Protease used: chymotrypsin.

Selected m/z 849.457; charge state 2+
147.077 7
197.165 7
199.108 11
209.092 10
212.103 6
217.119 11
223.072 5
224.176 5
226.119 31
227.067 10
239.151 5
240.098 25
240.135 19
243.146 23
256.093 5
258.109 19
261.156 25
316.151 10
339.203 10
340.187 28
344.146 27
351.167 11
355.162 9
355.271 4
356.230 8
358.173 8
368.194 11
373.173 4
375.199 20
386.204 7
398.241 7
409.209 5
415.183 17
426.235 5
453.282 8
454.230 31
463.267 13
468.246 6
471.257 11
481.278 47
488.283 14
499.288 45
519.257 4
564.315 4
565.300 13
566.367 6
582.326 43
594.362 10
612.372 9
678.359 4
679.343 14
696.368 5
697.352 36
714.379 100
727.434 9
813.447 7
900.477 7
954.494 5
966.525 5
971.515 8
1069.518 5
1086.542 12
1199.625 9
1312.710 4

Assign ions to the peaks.
b2-H2O 240.10
y2-H2O 243.15
b2 258.11
y2 261.16
int. PEL 340.19
int. KLI 355.27
int. LNK 356.23
y3-NH3 358.17
b3-H2O 368.19
int. DASV 373.17
y3 375.20
b3 386.20
int. PELN 454.23
y4-NH3 471.26
b4-H2O 481.28
y4 488.28
b4 499.29
int. PELNK 582.33
b5-H2O 594.36
b5 612.37
y6-H2O 696.37
y6-NH3 697.35
y6 714.38
y7 813.45
y8 900.48
y9-NH3 954.49
b9-H2O 966.53
y9 971.52
y10-NH3 1069.52
y10 1086.54
y11 1199.63
y12 1312.71

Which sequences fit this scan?
EQKLIDASVPELNKN, confident, 99%

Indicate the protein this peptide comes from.
Malate dehydrogenase, mitochondrial (mdh-2, O02640), residues 316 to 330.

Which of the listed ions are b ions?
b2, b3, b4 and b5.